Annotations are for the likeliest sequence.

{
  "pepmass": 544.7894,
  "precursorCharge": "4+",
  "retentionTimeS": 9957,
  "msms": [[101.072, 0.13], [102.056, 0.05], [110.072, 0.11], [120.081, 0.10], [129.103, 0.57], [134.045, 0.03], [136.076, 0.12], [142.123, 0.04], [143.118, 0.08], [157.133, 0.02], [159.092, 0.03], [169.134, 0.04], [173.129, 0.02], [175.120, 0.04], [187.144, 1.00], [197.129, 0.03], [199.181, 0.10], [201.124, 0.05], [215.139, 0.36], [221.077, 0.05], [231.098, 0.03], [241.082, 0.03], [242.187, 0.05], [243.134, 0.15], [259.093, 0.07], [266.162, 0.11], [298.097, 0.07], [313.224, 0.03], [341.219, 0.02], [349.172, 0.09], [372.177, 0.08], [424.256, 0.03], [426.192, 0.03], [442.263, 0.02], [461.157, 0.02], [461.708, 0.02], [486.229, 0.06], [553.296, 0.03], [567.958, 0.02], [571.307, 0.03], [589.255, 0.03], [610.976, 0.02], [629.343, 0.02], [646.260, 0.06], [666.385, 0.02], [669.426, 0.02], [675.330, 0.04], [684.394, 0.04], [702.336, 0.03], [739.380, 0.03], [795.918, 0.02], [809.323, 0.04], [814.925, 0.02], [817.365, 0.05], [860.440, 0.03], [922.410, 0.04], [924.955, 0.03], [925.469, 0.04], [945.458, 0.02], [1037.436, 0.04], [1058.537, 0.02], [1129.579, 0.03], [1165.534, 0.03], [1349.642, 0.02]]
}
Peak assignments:
- 102.06: immonium E
- 110.07: immonium H
- 134.05: y1
- 136.08: immonium Y
- 187.14: a2
- 197.13: b2-18
- 215.14: b2
- 221.08: y2
- 231.10: EE-28 internal
- 241.08: EE-18 internal
- 242.19: LK internal
- 243.13: IE internal
- 259.09: EE internal
- 266.16: HK internal
- 298.10: C[Carbamidomethyl]H internal
- 313.22: LKA internal
- 349.17: y3
- 372.18: IEE internal
- 426.19: C[Carbamidomethyl]HK internal
- 442.26: ELKA internal
- 461.16: YC[Carbamidomethyl]H internal
- 461.71: y7^2
- 486.23: y4
- 589.26: YC[Carbamidomethyl]HK internal
- 646.26: y5
- 675.33: y11^2
- 739.38: y12^2
- 795.92: y13^2
- 809.32: y6
- 860.44: y14^2
- 922.41: y7
- 924.96: y15^2
- 1037.44: y8
- 1165.53: y9
- 1349.64: y11
Peptide: TLIEELKALKDLYC[Carbamidomethyl]HKSD
Assignment confidence: almost certain
Other candidates: none
Elemental formula: C96H158N24O31S
Calculated monoisotopic mass: 2175.1246 Da
Matched intensity: 64%
Protein: Cyclic AMP-responsive element-binding protein 1 (CREB1, P16220)
Neutral mass: 2175.128 Da

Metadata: Sampled organism(s): Homo sapiens. The sample: material: peripheral blood mononuclear cells; treatment: untreated control; extract: nuclear proteins; method: Q Exactive LC-MS/MS. Method used for fragmentation: HCD.